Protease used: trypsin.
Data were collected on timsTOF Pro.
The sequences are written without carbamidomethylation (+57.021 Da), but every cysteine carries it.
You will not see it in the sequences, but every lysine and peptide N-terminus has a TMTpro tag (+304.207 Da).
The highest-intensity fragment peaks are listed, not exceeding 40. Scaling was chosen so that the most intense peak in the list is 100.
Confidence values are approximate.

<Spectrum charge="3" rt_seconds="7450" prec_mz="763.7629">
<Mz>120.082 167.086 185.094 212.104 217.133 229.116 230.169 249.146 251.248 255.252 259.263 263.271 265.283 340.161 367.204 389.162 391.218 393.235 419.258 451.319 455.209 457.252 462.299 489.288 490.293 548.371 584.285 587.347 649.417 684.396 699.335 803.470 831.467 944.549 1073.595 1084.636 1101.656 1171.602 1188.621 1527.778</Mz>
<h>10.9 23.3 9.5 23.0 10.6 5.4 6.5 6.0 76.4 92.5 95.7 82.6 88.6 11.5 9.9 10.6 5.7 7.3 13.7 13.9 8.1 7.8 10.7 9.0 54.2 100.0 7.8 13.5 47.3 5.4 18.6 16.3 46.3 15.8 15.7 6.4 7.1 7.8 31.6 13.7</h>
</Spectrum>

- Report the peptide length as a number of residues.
  The peptide is 15 residues long.

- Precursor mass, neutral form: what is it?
  2288.267 Da, the result of (m/z minus 1.00728) times 3.

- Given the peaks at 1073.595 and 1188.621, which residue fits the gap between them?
  Observed 115.026, residue mass 115.027, matched to aspartate (D).

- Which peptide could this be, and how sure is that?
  {"NAPPFLEDPNQLTPK": 0.99}

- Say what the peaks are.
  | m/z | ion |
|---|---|
| 451.319 | y1 |
| 548.371 | y2 |
| 649.417 | y3 |
| 1101.656 | y7 |
| 419.258 | b1 |
| 490.293 | b2 |
| 587.347 | b3 |
| 684.396 | b4 |
| 831.467 | b5 |
| 944.549 | b6 |
| 1073.595 | b7 |
| 1188.621 | b8 |
| 1527.778 | b11 |
| 1084.636 | y7-NH3 |
| 1171.602 | b8-NH3 |
| 462.299 | a2 |
| 803.470 | a5 |
| 340.161 | internal PNQ |
| 455.209 | internal LEDP |
| 699.335 | internal PPFLED |
| 120.082 | imm(F) |

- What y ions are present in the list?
  y1, y2, y3 and y7.

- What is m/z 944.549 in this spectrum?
  The signal at m/z 944.549 is annotated b6: the first 6 residues (NAPPFL), charge 1+.

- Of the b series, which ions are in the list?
  b1, b2, b3, b4, b5, b6, b7, b8 and b11.

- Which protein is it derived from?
  Mitochondrial import inner membrane translocase subunit Tim17-B isoform X1 (Timm17b, A0A9J7GN11), residues 170 to 184; it is shared, with other genes numbering 1.